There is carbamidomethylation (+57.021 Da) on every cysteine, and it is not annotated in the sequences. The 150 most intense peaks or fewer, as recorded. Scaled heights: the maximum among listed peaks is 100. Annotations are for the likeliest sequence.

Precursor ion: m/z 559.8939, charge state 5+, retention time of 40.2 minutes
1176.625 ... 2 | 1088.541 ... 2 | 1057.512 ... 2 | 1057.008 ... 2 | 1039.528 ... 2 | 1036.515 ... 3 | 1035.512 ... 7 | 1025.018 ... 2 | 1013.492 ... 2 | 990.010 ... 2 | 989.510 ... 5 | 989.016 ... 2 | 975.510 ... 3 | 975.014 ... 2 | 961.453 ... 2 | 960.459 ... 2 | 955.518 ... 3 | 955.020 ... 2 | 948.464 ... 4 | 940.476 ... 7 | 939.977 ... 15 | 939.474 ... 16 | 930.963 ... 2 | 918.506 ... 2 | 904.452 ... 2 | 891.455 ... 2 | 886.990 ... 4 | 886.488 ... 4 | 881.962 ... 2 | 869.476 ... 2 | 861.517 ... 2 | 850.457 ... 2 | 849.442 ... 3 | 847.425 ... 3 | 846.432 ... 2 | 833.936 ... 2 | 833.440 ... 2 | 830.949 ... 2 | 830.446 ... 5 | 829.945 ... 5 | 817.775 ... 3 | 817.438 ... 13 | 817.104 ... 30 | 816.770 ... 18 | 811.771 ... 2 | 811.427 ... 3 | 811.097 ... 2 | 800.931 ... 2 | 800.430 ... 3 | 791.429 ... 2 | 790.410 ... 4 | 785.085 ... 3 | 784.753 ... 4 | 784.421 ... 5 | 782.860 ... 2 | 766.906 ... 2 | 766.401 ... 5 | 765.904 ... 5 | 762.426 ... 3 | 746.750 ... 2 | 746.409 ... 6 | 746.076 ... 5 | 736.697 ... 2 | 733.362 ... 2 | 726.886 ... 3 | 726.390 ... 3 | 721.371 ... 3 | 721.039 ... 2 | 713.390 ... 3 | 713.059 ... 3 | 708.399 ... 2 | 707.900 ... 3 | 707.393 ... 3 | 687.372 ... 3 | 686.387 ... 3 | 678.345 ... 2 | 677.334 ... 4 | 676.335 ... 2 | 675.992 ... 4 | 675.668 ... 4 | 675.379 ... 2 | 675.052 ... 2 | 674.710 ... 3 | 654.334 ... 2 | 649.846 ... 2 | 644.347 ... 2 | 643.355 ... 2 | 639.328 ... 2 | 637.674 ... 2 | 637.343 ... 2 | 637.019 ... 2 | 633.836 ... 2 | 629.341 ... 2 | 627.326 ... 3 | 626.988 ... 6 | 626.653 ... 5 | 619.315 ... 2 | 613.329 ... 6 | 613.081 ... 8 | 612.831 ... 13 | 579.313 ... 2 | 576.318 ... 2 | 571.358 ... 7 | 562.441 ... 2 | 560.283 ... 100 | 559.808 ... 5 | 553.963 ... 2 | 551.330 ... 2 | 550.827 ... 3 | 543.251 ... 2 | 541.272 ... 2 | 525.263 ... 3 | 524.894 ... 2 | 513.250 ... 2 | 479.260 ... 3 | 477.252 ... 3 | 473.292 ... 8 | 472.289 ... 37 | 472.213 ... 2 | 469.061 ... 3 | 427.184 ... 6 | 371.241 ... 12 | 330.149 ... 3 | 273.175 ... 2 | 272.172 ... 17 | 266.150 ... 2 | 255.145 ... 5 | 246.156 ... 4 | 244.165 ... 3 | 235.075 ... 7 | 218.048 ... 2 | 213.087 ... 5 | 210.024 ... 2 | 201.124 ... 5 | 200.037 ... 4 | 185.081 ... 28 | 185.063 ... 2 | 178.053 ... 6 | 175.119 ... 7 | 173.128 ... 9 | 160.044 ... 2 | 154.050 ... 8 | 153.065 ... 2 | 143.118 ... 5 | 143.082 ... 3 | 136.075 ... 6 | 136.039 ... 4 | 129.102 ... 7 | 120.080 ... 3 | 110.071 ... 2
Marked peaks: 110.071 immonium H | 136.075 immonium Y | 173.128 a2 | 175.119 y1 | 201.124 b2 | 255.145 y2-NH3 | 272.172 y2 | 273.175 y2 13C | 330.149 b3-H2O | 371.241 y3 | 427.184 int PDVD | 472.289 y4 | 473.292 y4 13C | 479.260 int DLHL | 571.358 y5 | 637.019 y17+++ | 674.710 y18+++ | 686.387 y6 | 713.059 y19+++ | 713.390 y19+++ 13C | 746.076 y20+++ | 746.409 y20+++ 13C | 746.750 y20+++ 13C2 | 765.904 y14++ | 766.401 y14++ 13C | 766.906 y14++ 13C2 | 784.421 y21+++ | 784.753 y21+++ 13C | 785.085 y21+++ 13C2 | 816.770 y22+++ | 817.104 y22+++ 13C | 817.438 y22+++ 13C2 | 817.775 y22+++ 13C3 | 829.945 y15++ | 830.446 y15++ 13C | 830.949 y15++ 13C2 | 849.442 y7 | 886.488 y16++ | 886.990 y16++ 13C | 955.020 y17++ | 955.518 y17++ 13C | 1035.512 y9 | 1036.515 y9 13C
Likeliest peptide: ISM[+15.9949]PDVDLHLKGPNVKGEYDVTVPR
Probability correct: 99%
Modified residues: oxidation on M3 | Calculated monoisotopic mass: 2794.4324 Da | Share of listed intensity explained: 38% | Backbone bonds with an ion: 18 of 24 | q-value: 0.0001 | Species: Mus musculus | Order not fixed by the main ion series: I1-S2, G12-K16, G17-E18

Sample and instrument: Source organism: Mus musculus. Experimental condition: material: keratinocytes; genotype: Cre-inducible TurboID-MAP3K1 transgenic. Digested with trypsin. Measured on Orbitrap Eclipse (HCD).